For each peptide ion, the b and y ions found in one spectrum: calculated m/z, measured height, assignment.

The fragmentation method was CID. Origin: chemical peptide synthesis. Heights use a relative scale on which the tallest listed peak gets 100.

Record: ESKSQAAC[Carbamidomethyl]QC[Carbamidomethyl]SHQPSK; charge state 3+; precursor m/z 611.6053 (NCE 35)
1374.552:1 b12
1237.494:1 b11
1150.462:1 b10
1131.467:1 y9
990.431:1 b9
971.436:4 y8
862.372:1 b8
843.852:27 b15++
843.378:27 y7
808.867:9 y14++
800.336:4 b14++
751.809:25 b13++
744.820:100 y13++
702.342:11 b7
701.304:19 y12++
687.780:18 b12++
683.347:11 y6
637.274:30 y11++
631.305:5 b6
596.315:18 y5
575.734:17 b10++
560.267:4 b5
495.719:3 b9++
486.222:10 y8++
459.256:13 y4
432.209:2 b4
431.690:3 b8++
422.193:8 y7++
345.177:2 b3
342.177:5 y6++
331.198:44 y3
234.145:5 y2
217.082:2 b2

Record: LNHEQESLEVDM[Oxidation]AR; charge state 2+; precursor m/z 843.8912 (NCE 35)
1512.663:2 b13
1459.648:1 y12
1441.626:1 b12
1322.589:16 y11
1294.591:7 b11
1193.547:22 y10
1179.564:11 b10
1080.496:12 b9
1065.488:17 y9
951.453:8 b8
936.445:23 y8
849.413:2 y7
787.349:6 y13++
756.835:1 b13++
751.337:15 b6
736.329:18 y6
730.328:100 y12++
721.317:7 b12++
622.294:8 b5
607.287:12 y5
597.277:1 y10++
590.286:1 b10++
540.751:1 b9++
533.248:1 y9++
508.218:11 y4
494.236:7 b4
476.230:1 b8++
425.210:1 y7++
393.191:8 y3
365.193:6 b3
246.156:1 y2

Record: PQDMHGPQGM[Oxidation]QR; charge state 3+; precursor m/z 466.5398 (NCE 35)
1057.467:1 y9
926.426:1 y8
891.378:1 b8
789.367:24 y7
763.319:1 b7
732.346:12 y6
666.266:14 b6
650.780:53 y11++
635.293:15 y5
612.250:2 b11++
609.245:56 b5
586.750:71 y10++
548.221:3 b10++
529.237:45 y9++
507.234:29 y4
474.703:1 b9++
472.186:5 b4
463.717:1 y8++
450.213:4 y3
395.187:100 y7++
382.163:2 b7++
366.677:37 y6++
341.146:26 b3
333.637:14 b6++
318.150:4 y5++
305.126:15 b5++
303.178:3 y2
226.119:19 b2
175.119:2 y1

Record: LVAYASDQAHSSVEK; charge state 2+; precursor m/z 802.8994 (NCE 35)
1458.686:8 b14
1392.639:9 y13
1329.643:9 b13
1321.602:8 y12
1230.575:4 b12
1158.539:38 y11
1143.543:11 b11
1087.501:44 y10
1056.511:18 b10
1000.469:17 y9
919.452:6 b9
885.442:24 y8
848.415:3 b8
757.384:17 y7
746.357:13 y14++
729.847:2 b14++
720.356:12 b7
696.823:100 y13++
686.347:21 y6
665.325:1 b13++
661.305:35 y12++
605.329:1 b6
579.773:8 y11++
572.275:1 b11++
549.288:21 y5
544.254:6 y10++
518.297:6 b5
500.738:1 y9++
462.256:10 y4
447.260:3 b4
443.225:1 y8++
375.224:5 y3
284.197:5 b3
276.155:3 y2

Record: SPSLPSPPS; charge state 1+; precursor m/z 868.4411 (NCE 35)
781.409:3 y8
763.398:7 b8
684.356:3 y7
666.346:6 b7
597.324:13 y6
569.293:41 b6
484.240:97 y5
482.261:4 b5
387.187:4 y4
385.208:9 b4
300.155:100 y3
272.124:1 b3

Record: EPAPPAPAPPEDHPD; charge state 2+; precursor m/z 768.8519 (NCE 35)
1407.654:1 y14
1403.659:1 b14
1310.601:1 y13
1306.606:4 b13
1239.564:3 y12
1169.547:2 b12
1142.511:9 y11
1054.520:1 b11
1045.458:2 y10
974.421:82 y9
877.369:4 y8
828.425:1 b9
806.332:40 y7
731.372:4 b8
709.279:4 y6
704.331:4 y14++
702.333:7 b14++
660.335:1 b7
655.804:14 y13++
653.807:9 b13++
620.286:100 y12++
612.226:1 y5
563.282:3 b6
492.245:1 b5
487.714:1 y9++
483.183:2 y4
439.188:1 y8++
395.193:2 b4
368.156:3 y3
298.140:1 b3
231.098:2 y2

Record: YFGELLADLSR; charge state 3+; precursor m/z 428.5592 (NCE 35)
1022.519:1 b9
909.435:1 b8
794.408:9 b7
787.467:1 y7
723.371:81 b6
674.383:1 y6
610.287:48 b5
561.299:66 y5
560.803:1 y10++
497.203:13 b4
490.262:100 y4
487.269:13 y9++
394.237:8 y7++
375.235:39 y3
368.160:3 b3
337.695:11 y6++
311.139:6 b2
281.153:71 y5++
262.151:4 y2
245.635:10 y4++
188.121:2 y3++
175.119:2 y1

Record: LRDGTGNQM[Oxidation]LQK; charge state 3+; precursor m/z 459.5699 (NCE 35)
1102.531:1 b10
989.447:1 b9
842.411:1 b8
834.414:1 y7
777.392:1 y6
714.353:4 b7
663.349:9 y5
632.309:1 y11++
615.798:100 b11++
600.310:6 b6
554.259:1 y10++
551.769:15 b10++
543.289:14 b5
535.291:12 y4
496.745:1 y9++
495.227:7 b9++
442.241:13 b4
421.709:12 b8++
417.711:6 y7++
389.200:7 y6++
388.255:6 y3
385.219:1 b3
357.680:7 b7++
332.178:8 y5++
300.659:1 b6++
275.171:6 y2
272.148:1 b5++
270.192:1 b2
268.149:1 y4++
147.113:17 y1

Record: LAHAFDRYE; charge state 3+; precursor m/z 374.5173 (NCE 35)
811.421:1 b7
800.357:4 y6
729.320:3 y5
655.320:1 b6
582.252:10 y4
540.293:1 b5
504.730:100 y8++
487.746:12 b8++
469.212:7 y7++
467.225:3 y3
406.214:5 b7++
400.682:1 y6++
393.224:1 b4
365.164:2 y5++
328.164:2 b6++
322.187:3 b3
311.124:1 y2
291.630:1 y4++
270.650:2 b5++
234.116:1 y3++
197.116:1 b4++
185.128:1 b2
161.597:1 b3++
148.060:2 y1

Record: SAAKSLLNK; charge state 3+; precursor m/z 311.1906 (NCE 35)
773.488:1 y7
702.451:1 y6
671.409:1 b7
574.356:2 y5
558.325:1 b6
487.324:1 y4
445.241:1 b5
422.766:15 y8++
393.229:1 b8++
387.248:100 y7++
374.240:6 y3
358.208:1 b4
351.729:1 y6++
336.208:1 b7++
287.682:1 y5++
279.666:1 b6++
261.156:2 y2
244.166:1 y4++
230.114:1 b3
223.124:1 b5++
187.624:1 y3++
179.608:1 b4++
159.076:12 b2
147.113:1 y1
131.081:14 y2++

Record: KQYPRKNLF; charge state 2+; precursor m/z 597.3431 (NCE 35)
1065.584:33 y8
1028.600:3 b8
937.525:84 y7
915.516:6 b7
801.473:11 b6
774.462:75 y6
677.409:7 y5
673.378:7 b5
533.296:84 y8++
521.308:11 y4
517.277:8 b4
514.804:100 b8++
469.266:14 y7++
458.262:9 b7++
420.224:16 b3
401.240:3 b6++
393.213:5 y3
387.735:1 y6++
339.208:1 y5++
279.170:4 y2
261.158:2 y4++
259.142:2 b4++
257.161:7 b2

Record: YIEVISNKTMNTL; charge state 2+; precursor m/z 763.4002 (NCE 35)
1394.698:1 b12
1362.730:1 y12
1293.651:17 b11
1249.646:9 y11
1179.608:30 b10
1120.603:11 y10
1048.567:13 b9
1021.535:30 y9
947.520:11 b8
908.451:47 y8
821.419:14 y7
819.425:3 b7
707.376:9 y6
705.382:11 b6
697.853:100 b12++
647.329:13 b11++
625.326:7 y11++
618.350:26 b5
590.308:8 b10++
579.281:7 y5
511.271:1 y9++
505.266:26 b4
478.233:5 y4
474.263:1 b8++
411.213:1 y7++
406.197:14 b3
354.191:1 y6++
347.193:5 y3
277.155:7 b2
233.150:5 y2

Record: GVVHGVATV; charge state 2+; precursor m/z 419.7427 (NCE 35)
721.399:100 b8
682.388:25 y7
620.352:65 b7
583.320:6 y6
549.314:72 b6
450.246:1 b5
446.261:2 y5
393.224:6 b4
391.232:1 y8++
389.239:1 y4
361.203:44 b8++
341.698:3 y7++
310.679:1 b7++
292.164:1 y6++
290.171:34 y3
275.161:1 b6++
256.166:2 b3
219.134:44 y2
197.116:1 b4++
157.097:6 b2
118.086:1 y1

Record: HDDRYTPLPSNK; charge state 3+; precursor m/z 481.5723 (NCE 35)
1182.554:1 b10
1095.522:1 b9
998.469:32 b8
919.488:2 y8
885.385:1 b7
788.332:13 b6
756.425:3 y7
687.284:3 b5
655.377:33 y6
653.325:100 y11++
648.802:61 b11++
595.812:52 y10++
591.781:22 b10++
558.325:8 y5
548.265:13 b9++
538.298:14 y9++
499.738:92 b8++
460.248:7 y8++
445.241:55 y4
443.196:16 b7++
394.670:48 b6++
378.716:3 y7++
368.120:7 b3
348.188:4 y3
344.146:6 b5++
328.192:9 y6++
279.666:1 y5++
262.614:7 b4++
261.156:8 y2
253.093:16 b2
223.124:1 y4++
147.113:6 y1